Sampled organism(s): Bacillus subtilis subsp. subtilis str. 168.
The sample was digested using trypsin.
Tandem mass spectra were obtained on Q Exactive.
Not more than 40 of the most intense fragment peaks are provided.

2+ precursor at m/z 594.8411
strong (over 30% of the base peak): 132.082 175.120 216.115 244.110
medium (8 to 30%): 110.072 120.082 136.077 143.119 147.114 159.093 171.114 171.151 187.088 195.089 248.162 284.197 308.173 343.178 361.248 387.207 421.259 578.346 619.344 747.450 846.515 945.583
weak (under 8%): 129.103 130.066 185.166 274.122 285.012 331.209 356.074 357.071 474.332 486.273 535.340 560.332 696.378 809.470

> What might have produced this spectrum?
GWVVSWLITK (confidence 99%)

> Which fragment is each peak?
244.11	b2
216.12	a2
846.52	y7
747.45	y6
945.58	y8
343.18	b3
248.16	y2
361.25	y3
387.21	SWL internal
159.09	immonium W
147.11	y1
129.10	y1-H2O
486.27	VSWL internal
474.33	y4
274.12	SW internal

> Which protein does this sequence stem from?
Putative N-acetylmuramoyl-L-alanine amidase YrvJ (yrvJ, O32041), residues 81 to 90.

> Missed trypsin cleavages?
Count: 0.

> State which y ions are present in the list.
y1, y2, y3, y4, y6, y7 and y8.

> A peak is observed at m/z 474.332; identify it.
The annotation at m/z 474.332 is y4, which stands for the last 4 residues (LITK), charge 1+.